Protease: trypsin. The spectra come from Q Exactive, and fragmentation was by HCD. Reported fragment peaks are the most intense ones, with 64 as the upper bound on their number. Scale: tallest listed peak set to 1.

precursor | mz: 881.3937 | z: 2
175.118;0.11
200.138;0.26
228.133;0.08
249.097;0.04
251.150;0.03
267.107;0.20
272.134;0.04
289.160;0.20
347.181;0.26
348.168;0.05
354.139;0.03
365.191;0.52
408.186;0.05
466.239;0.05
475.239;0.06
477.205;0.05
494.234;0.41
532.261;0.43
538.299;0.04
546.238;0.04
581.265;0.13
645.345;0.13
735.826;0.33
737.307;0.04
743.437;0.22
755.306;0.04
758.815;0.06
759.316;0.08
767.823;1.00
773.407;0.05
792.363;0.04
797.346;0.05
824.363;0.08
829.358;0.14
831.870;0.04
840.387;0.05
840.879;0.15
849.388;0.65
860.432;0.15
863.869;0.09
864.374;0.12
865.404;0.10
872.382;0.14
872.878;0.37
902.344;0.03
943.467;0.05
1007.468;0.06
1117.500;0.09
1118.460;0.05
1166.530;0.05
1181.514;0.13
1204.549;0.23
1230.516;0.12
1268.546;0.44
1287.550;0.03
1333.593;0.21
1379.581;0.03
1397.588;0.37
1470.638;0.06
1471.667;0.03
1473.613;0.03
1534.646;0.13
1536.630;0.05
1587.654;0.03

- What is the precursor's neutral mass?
  1760.773 Da, calculated as (m/z − 1.00728) × 2.

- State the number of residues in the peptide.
  14 amino acid residues.

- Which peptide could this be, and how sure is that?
  #1 NIHESC(+71.04)M(+15.99)SQIGWNR | 0.90

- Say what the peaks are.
  175.12 is y(1), 200.14 is a(2), 228.13 is b(2), 249.10 is int(HE-H2O), 251.15 is int(IH), 267.11 is int(HE), 272.13 is y(2)-NH3, 289.16 is y(2), 347.18 is b(3)-H2O, 348.17 is b(3)-NH3, 354.14 is int(HES), 365.19 is b(3), 466.24 is a(4), 475.24 is y(3), 477.21 is b(4)-NH3, 494.23 is b(4), 532.26 is y(4), 581.27 is b(5), 645.35 is y(5), 735.83 is y(12)-CH4SO(2+), 737.31 is b(12)(2+), 755.31 is b(6), 758.82 is y(12)-H2O(2+), 759.32 is y(12)-NH3(2+), 767.82 is y(12)(2+), 773.41 is y(6), 792.36 is y(13)-CH4SO(2+), 824.36 is y(13)(2+), 849.39 is prec-CH4SO(2+), 860.43 is y(7), 872.38 is prec-H2O(2+), 872.88 is prec-NH3(2+), 902.34 is b(7), 943.47 is y(8)-CH4SO, 1007.47 is y(8), 1181.51 is y(9), 1204.55 is y(10)-CH4SO, 1230.52 is b(10), 1268.55 is y(10), 1287.55 is b(11), 1333.59 is y(11)-CH4SO, 1379.58 is y(11)-H2O, 1397.59 is y(11), 1470.64 is y(12)-CH4SO, 1473.61 is b(12), 1534.65 is y(12), 1587.65 is b(13)